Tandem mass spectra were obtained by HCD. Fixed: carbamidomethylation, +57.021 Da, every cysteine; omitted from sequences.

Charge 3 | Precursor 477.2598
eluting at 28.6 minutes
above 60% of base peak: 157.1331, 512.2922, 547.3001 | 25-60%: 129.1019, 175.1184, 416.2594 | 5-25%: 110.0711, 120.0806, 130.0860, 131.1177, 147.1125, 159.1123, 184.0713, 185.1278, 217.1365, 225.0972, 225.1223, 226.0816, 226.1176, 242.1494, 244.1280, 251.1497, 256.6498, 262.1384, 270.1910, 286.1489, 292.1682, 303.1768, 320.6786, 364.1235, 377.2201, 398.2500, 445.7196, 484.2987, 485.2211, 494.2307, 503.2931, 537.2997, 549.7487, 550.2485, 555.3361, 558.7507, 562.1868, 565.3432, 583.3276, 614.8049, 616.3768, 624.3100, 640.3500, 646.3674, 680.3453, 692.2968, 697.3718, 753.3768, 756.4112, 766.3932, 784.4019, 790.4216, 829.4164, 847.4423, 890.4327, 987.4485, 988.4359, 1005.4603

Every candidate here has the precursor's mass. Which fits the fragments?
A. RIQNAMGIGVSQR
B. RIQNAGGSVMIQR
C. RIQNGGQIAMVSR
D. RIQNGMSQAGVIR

Candidate B.

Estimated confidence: confident, 99%
Explained peaks:
m/z 175.1184: y1
m/z 226.1176: int(GSV-H2O)
m/z 242.1494: int(IQ)
m/z 244.1280: int(GSV)
m/z 256.6498: b4++
m/z 270.1910: b2
m/z 286.1489: y2-NH3
m/z 292.1682: b5++
m/z 303.1768: y2
m/z 320.6786: b6++
m/z 398.2500: b3
m/z 416.2594: y3
m/z 484.2987: a4
m/z 512.2922: b4
m/z 547.3001: y4
m/z 555.3361: a5
m/z 583.3276: b5
m/z 640.3500: b6
m/z 646.3674: y5
m/z 680.3453: b7-NH3
m/z 697.3718: b7
m/z 756.4112: a8
m/z 766.3932: b8-H2O
m/z 784.4019: b8
m/z 790.4216: y7
m/z 847.4423: y8